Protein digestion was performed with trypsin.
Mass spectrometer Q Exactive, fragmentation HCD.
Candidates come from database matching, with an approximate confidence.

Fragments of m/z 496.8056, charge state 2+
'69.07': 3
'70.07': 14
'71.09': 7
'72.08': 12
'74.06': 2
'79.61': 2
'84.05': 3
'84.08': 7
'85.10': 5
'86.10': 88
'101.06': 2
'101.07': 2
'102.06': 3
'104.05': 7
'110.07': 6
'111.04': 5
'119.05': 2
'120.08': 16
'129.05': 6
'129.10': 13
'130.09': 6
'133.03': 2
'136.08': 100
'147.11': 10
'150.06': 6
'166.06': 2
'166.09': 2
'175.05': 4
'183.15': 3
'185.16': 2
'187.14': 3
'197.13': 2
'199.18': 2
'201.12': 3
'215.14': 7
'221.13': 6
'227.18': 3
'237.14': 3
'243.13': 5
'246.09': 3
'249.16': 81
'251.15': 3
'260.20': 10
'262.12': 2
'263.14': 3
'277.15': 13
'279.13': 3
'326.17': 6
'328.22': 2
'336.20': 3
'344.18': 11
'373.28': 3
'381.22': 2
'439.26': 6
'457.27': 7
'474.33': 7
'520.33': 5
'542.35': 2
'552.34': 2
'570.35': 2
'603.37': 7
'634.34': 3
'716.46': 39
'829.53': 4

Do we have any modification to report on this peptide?
No, nothing to report.

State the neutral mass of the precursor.
Applying (m/z − 1.00728) × 2 yields 991.597 Da.

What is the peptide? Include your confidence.
YILETLIK [high]

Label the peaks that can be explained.
147.11 -> y1; 260.20 -> y2; 373.28 -> y3; 474.33 -> y4; 603.37 -> y5; 716.46 -> y6; 829.53 -> y7; 277.15 -> b2; 129.10 -> y1-H2O; 130.09 -> y1-NH3; 249.16 -> a2; 187.14 -> TL-CO internal; 197.13 -> TL-H2O internal; 199.18 -> IL-CO internal; 215.14 -> TL internal; 227.18 -> IL internal; 243.13 -> LE internal; 326.17 -> LET-H2O internal; 328.22 -> TLI internal; 344.18 -> LET internal; 457.27 -> ILET internal; 74.06 -> immonium T; 84.05 -> immonium E-H2O; 84.08 -> immonium K-NH3; 86.10 -> immonium L/I; 102.06 -> immonium E; 136.08 -> immonium Y